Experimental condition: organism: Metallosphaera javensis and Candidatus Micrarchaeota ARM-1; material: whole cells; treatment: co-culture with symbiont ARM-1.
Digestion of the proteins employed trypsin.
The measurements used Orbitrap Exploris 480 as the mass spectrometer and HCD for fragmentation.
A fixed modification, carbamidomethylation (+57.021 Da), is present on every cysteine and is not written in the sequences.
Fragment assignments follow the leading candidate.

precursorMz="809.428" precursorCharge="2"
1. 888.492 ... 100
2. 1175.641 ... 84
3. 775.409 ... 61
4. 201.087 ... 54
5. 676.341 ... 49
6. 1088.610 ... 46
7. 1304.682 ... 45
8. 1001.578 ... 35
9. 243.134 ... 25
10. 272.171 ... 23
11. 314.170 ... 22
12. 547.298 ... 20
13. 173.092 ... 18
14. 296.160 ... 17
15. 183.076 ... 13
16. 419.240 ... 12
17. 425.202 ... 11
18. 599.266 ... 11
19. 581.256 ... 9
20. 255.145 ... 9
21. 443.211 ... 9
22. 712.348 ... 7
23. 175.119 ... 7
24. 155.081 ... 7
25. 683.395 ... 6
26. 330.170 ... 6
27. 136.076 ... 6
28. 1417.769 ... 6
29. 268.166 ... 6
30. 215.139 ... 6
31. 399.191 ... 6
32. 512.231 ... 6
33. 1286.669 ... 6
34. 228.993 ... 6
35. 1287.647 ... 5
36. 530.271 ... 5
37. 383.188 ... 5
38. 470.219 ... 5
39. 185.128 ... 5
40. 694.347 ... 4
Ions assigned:
a2+: 173.092
y1+: 175.119
b2-H2O+: 183.076
int. AL: 185.128
b2+: 201.087
int. LE-CO: 215.139
int. LE: 243.134
y2-NH3+: 255.145
y2+: 272.171
b3-H2O+: 296.160
b3+: 314.170
y3+: 419.240
b4-H2O+: 425.202
b4+: 443.211
b5-H2O+: 512.231
y4-NH3+: 530.271
y4+: 547.298
b6-H2O+: 599.266
y5+: 676.341
b7-H2O+: 712.348
y6+: 775.409
y7+: 888.492
y8+: 1001.578
y9+: 1088.610
y10+: 1175.641
y11-H2O+: 1286.669
y11-NH3+: 1287.647
y11+: 1304.682
y12+: 1417.769
Call: EALESSILVEQFPR
Reliability: very strong, 99%
PTMs: none; Molecular formula: C72H116N18O24; Bond coverage: 12 of 13; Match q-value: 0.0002; Observed mass: 1616.841 Da; Order taken from the database: E1-A2